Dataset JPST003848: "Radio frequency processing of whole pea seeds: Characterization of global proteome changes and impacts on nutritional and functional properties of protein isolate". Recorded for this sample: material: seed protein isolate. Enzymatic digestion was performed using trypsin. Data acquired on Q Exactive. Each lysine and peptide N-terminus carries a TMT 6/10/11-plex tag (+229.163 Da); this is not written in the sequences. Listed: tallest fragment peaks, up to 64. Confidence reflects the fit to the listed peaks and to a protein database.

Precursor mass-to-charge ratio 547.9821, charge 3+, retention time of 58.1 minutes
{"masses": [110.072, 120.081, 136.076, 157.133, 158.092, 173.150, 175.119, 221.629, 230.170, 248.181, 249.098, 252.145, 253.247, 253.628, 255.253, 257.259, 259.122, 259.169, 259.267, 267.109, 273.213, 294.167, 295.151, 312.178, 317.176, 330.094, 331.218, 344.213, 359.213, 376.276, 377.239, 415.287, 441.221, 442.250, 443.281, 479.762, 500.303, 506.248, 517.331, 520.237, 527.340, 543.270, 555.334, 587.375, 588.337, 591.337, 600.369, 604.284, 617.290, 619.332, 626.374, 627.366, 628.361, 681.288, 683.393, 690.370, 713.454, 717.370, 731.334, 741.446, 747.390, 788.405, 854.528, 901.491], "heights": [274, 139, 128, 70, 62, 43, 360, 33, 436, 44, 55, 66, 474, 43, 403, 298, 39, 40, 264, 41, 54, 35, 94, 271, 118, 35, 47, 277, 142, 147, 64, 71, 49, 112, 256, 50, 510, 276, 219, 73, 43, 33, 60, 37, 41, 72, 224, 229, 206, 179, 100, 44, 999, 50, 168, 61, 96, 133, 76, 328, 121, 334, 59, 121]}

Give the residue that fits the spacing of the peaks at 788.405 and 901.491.
Subtraction gives 113.086, which matches the residue mass of leucine or isoleucine (L/I) (113.084).

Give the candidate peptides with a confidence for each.
#1 NVGQLLAIYEHR - 0.99

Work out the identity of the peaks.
{"110.072": "Imm-H", "136.076": "Imm-Y", "158.092": "y1-17", "175.119": "y1", "230.170": "whole tag", "249.098": "int EH-18", "267.109": "int EH", "294.167": "y2-18", "295.151": "y2-17", "312.178": "y2", "344.213": "b1", "415.287": "a2", "441.221": "y3", "443.281": "b2", "500.303": "b3", "600.369": "a4", "604.284": "y4", "628.361": "b4", "713.454": "a5", "717.370": "y5", "741.446": "b5", "788.405": "y6", "854.528": "b6", "901.491": "y7"}